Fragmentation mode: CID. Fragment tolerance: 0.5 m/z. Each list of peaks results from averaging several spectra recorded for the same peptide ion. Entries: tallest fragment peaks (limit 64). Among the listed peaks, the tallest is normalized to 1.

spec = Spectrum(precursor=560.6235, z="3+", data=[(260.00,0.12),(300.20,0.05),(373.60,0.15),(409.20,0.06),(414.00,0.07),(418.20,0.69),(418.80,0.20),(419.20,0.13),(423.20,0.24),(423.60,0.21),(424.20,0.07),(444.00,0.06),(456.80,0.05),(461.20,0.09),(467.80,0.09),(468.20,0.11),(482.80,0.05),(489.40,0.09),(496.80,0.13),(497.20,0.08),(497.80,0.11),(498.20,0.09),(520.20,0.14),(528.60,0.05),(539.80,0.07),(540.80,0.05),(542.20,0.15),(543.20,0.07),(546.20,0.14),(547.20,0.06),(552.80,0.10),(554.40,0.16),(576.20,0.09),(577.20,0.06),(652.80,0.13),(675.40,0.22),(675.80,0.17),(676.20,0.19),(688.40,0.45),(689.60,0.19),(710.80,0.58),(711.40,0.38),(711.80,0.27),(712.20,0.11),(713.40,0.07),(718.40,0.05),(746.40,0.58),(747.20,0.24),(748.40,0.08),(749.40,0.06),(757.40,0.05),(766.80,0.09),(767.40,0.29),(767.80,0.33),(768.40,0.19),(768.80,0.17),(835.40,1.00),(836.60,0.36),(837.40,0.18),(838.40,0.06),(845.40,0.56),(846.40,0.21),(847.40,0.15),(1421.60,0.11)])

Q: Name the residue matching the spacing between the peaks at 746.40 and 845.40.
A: Spacing 99.00 -> valine (V), residue mass 99.07.

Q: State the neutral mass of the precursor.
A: Take the m/z, subtract 1.00728, multiply what remains by 3, and you get 1678.849 Da.

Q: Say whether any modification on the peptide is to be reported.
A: Yes, this peptide carries oxidation on M3.

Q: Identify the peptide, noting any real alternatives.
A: ADM(+15.99)VIEAVFEDLAIK (prob. 99%)

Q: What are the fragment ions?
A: 260.00 y2 | 373.60 b7^2 | 409.20 y7-H2O^2 | 418.20 y7^2 | 423.20 b8^2 | 468.20 y8^2 | 496.80 b9^2 | 546.20 b5 | 547.20 b5 13C | 675.80 b12^2 | 688.40 y6 | 689.60 y6 13C | 710.80 b13^2 | 746.40 b7 | 767.80 b14^2 | 835.40 y7 | 836.60 y7 13C | 845.40 b8 | 846.40 b8 13C

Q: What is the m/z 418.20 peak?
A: You are looking at y7^2 at m/z 418.20, which corresponds to the last 7 residues (FEDLAIK), charge 2+.